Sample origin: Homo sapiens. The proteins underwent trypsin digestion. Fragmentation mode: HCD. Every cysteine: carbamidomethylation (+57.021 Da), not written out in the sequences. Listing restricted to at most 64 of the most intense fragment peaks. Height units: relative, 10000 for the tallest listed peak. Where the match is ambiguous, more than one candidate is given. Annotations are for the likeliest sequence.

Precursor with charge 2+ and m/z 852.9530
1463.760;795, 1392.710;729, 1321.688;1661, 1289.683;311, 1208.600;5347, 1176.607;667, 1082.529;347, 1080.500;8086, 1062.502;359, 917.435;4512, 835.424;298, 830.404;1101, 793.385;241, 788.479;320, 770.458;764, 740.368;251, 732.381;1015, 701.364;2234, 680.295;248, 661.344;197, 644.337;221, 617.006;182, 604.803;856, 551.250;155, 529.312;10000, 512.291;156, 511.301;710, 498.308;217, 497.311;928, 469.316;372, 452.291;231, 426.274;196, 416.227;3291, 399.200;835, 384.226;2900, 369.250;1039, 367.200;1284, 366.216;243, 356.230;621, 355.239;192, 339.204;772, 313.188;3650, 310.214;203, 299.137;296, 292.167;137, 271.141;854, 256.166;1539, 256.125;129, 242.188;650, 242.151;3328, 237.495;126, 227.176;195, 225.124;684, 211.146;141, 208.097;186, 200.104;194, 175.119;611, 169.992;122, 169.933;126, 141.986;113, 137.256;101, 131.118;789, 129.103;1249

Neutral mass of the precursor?
1703.891 Da, obtained as 2 × (m/z − 1.00728).

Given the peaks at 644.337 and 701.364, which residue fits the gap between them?
The match is glycine (G): gap 57.027, residue mass 57.021.

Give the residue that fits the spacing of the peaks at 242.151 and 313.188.
Difference 71.037, in line with alanine (A) (residue mass 71.037).

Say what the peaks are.
529.31 y5, 1080.50 y10, 1208.60 y11, 917.44 y9, 313.19 b3, 242.15 b2, 416.23 y4, 384.23 b4, 701.36 y7, 1321.69 y12, 256.17 internal-AAI, 367.20 b4-NH3, 830.40 y8, 732.38 y14^2, 497.31 b5, 604.80 y11^2, 271.14 internal-QAA, 399.20 y4-NH3, 1463.76 y14, 770.46 b7-H2O, 1392.71 y13, 511.30 y5-H2O, 225.12 b2-NH3, 1176.61 b11, 242.19 internal-IK, 356.23 a4, 175.12 y1, 469.32 a5, 1062.50 y10-H2O, 788.48 b7, 1289.68 b12, 366.22 b4-H2O, 644.34 y6, 661.34 y12^2, 200.10 internal-QA, 512.29 y5-NH3, 211.15 internal-LP, 292.17 internal-KY

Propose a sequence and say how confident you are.
LQAAIKYSEGDLPGSR
Estimated probability: 0.99

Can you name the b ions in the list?
b2, b3, b4, b5, b7, b11 and b12.

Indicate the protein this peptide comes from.
Intraflagellar transport protein 70B (IFT70B, Q8N4P2), residues 118 to 133; it is shared, with other genes numbering 1.